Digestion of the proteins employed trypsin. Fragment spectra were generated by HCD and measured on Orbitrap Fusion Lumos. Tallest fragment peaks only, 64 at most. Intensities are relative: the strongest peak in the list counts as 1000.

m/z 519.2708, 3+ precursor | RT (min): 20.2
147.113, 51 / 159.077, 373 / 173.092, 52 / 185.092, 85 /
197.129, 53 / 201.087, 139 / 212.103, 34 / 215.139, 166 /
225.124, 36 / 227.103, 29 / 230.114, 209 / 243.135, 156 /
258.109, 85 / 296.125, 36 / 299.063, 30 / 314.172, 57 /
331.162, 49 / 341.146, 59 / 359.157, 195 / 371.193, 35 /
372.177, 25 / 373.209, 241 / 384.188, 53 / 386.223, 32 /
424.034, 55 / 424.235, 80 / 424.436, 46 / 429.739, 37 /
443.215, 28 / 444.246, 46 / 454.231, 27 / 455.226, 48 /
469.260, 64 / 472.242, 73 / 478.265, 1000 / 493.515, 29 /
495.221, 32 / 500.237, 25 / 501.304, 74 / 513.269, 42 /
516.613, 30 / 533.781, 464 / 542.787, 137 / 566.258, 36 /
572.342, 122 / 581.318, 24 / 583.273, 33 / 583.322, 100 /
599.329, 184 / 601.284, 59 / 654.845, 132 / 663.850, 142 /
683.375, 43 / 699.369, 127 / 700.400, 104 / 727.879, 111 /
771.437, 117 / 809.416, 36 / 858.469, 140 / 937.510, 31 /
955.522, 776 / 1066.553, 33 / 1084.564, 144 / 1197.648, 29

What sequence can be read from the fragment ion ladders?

The precursor is at m/z 519.2708, its charge is 3+, and its neutral mass is 1554.791 Da.

y ladder, read from the C-terminal end, beginning with water plus a proton (19.018):
y1 147.113: +128.095 = K
y3 373.209: +226.096 = a gap, perhaps E + P
y4 501.304: +128.095 = K
y5 572.342: +71.038 = A
y6 700.400: +128.058 = Q
y7 771.437: +71.037 = A
y8 858.469: +87.032 = S
y9 955.522: +97.053 = P
y10 1084.564: +129.042 = E
y11 1197.648: +113.084 = L/I
Beyond the last y ion, up to the whole peptide (MH+): 358.15 = unidentified residues

b ladder (N-terminus first), start = proton (1.007):
b2 159.077: +158.070 = a gap, perhaps A + S, or G + T
b3 230.114: +71.037 = A
b4 359.157: +129.043 = E
b5 472.242: +113.085 = L/I
b6 601.284: +129.042 = E

From these steps alone: (158.070 Da)AELEPSAQAK(226.096 Da)K. L is written for L/I.

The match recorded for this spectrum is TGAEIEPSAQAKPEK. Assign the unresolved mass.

158.070 = TG (calculated 158.069)
226.096 = PE (calculated 226.095)
Whole peptide: calculated 1554.789 Da, measured 1554.791.

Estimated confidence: secure
Peak annotations: [(147.113, "y1 +K"), (373.209, "y3 +PE"), (501.304, "y4 +K"), (572.342, "y5 +A"), (700.400, "y6 +Q"), (771.437, "y7 +A"), (386.223, "y7^2"), (858.469, "y8 +S"), (429.739, "y8^2"), (955.522, "y9 +P"), (478.265, "y9^2"), (1084.564, "y10 +E"), (542.787, "y10^2"), (1197.648, "y11 +I"), (599.329, "y11^2"), (663.850, "y12^2 +E"), (699.369, "y13^2 +A"), (727.879, "y14^2 +G"), (159.077, "b2 +TG"), (230.114, "b3 +A"), (359.157, "b4 +E"), (472.242, "b5 +I"), (601.284, "b6 +E"), (683.375, "y6-NH3"), (937.510, "y9-H2O"), (469.260, "y9-H2O^2"), (1066.553, "y10-H2O"), (533.781, "y10-H2O^2"), (654.845, "y12-H2O^2"), (212.103, "b3-H2O"), (341.146, "b4-H2O"), (454.231, "b5-H2O"), (583.273, "b6-H2O"), (331.162, "a4"), (444.246, "a5"), (513.269, "p-H2O^3"), (173.092, "int(AE-CO)"), (185.092, "int(PS)"), (201.087, "int(AE)"), (215.139, "int(EI-CO)"), (225.124, "int(EI-H2O)"), (227.103, "int(EP)"), (243.135, "int(EI)"), (258.109, "int(GAE)"), (314.172, "int(AEI)"), (371.193, "int(GAEI)"), (372.177, "int(EIE)"), (384.188, "int(PSAQ)"), (443.215, "int(AEIE)"), (455.226, "int(PSAQA)"), (583.322, "int(PSAQAK)")]